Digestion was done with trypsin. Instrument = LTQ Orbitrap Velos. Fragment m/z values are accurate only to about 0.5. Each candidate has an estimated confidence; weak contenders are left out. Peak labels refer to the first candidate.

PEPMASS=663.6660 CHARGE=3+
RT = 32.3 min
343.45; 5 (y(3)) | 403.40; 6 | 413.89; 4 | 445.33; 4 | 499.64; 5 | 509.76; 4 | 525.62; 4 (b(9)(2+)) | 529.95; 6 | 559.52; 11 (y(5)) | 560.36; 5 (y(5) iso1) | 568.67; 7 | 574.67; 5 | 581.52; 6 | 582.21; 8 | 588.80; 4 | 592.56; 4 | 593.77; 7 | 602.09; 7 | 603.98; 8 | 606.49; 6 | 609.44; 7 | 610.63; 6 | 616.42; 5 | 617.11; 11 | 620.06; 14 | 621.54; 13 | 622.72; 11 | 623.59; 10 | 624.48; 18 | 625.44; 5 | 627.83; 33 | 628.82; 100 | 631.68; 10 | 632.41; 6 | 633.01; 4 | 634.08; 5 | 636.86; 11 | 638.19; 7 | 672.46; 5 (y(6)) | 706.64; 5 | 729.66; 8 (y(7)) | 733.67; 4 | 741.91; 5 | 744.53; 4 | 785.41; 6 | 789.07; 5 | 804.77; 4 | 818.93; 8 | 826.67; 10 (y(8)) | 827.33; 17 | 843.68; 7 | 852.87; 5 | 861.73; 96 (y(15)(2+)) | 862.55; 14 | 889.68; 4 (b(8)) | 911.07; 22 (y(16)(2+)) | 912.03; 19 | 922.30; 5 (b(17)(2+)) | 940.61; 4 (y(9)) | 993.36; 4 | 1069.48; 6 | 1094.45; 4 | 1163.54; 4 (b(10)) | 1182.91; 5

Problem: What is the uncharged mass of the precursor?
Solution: In daltons, 1987.976, from (m/z − 1.00728) × 3.

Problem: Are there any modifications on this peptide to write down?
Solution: Yes. What should be reported: carbamidomethylation on C9.

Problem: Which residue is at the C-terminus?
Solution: Lysine, i.e. K.

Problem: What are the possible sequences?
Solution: {"APVSTNRYC[Carbamidomethyl]NPGISEPVK": "secure, 99%"}

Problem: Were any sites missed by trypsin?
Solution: Yes, 1; the enzyme did not cut after R7.

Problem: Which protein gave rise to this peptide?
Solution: Mucin-5B (MUC5B, Q98UI9), residues 1604 to 1621 (not unique: other genes encoding it, 1).